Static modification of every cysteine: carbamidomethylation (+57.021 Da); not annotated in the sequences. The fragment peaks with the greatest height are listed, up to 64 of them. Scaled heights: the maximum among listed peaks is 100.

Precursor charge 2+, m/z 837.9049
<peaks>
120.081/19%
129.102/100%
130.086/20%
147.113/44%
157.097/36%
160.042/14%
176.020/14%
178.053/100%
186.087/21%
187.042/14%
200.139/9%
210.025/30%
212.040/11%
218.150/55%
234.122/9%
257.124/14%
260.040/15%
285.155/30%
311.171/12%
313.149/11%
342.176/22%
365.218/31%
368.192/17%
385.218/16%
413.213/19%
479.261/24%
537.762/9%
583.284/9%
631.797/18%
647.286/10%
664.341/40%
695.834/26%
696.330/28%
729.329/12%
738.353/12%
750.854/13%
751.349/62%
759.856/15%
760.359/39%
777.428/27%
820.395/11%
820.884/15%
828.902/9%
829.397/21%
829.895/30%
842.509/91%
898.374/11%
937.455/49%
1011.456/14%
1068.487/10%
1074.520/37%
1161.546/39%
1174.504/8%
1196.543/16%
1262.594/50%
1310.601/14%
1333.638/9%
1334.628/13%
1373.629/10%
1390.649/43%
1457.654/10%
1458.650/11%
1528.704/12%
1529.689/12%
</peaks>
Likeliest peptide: GVQGATSHCLGQNFAK (99%)
Elemental formula: C70H111N23O23S | Calculated monoisotopic mass: 1673.7944 Da | Error: +0.5 ppm | Share of listed intensity explained: 72% | Bonds covered: 14 of 15 | Measured neutral mass: 1673.795 Da | Order not shown by the fragments: G1-V2
Ion assignments: imm(F) = 120.08; a(2) = 129.10; y(1)-NH3 = 130.09; y(1) = 147.11; b(2) = 157.10; internal QG = 186.09; y(2)-H2O = 200.14; y(2) = 218.15; internal QGA = 257.12; b(3) = 285.16; b(4) = 342.18; y(3) = 365.22; a(5) = 385.22; b(5) = 413.21; y(4) = 479.26; y(9)²⁺ = 537.76; b(7)-H2O = 583.28; y(11)²⁺ = 631.80; b(13)-NH3²⁺ = 647.29; y(6) = 664.34; y(13)²⁺ = 695.83; y(13)²⁺ 13C = 696.33; b(14)²⁺ = 729.33; b(8) = 738.35; y(14)-H2O²⁺ = 750.85; y(14)-NH3²⁺ = 751.35; y(14)²⁺ = 759.86; y(7) = 777.43; p-H2O²⁺ = 828.90; p-NH3²⁺ = 829.40; p-NH3²⁺ 13C = 829.90; b(9) = 898.37; y(8) = 937.46; b(10) = 1011.46; b(11) = 1068.49; y(9) = 1074.52; y(10) = 1161.55; b(12) = 1196.54; y(11) = 1262.59; b(13) = 1310.60; y(12) = 1333.64; y(13)-NH3 = 1373.63; y(13) = 1390.65; b(14) = 1457.65; b(14) 13C = 1458.65; b(15) = 1528.70

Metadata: The biological source of the sample is Arabidopsis thaliana. Proteolysis: trypsin. The experiment used Q Exactive as its mass spectrometer.